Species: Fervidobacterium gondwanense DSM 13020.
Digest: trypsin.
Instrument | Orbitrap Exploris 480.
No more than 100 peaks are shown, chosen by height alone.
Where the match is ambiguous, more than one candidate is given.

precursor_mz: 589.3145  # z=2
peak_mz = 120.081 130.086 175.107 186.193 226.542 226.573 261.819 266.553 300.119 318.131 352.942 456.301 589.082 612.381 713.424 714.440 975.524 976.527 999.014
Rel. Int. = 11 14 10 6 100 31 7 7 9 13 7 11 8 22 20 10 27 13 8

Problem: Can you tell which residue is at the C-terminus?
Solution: R = arginine.

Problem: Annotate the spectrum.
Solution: 456.30 y4 | 612.38 y6 | 713.42 y7 | 975.52 y9 | 318.13 b3 | 300.12 b3-H2O | 175.11 a2 | 120.08 immonium F | 976.53 y9 13C

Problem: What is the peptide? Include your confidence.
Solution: TTDFTGVAPIR (0.99)

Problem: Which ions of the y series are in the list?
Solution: y4, y6, y7 and y9.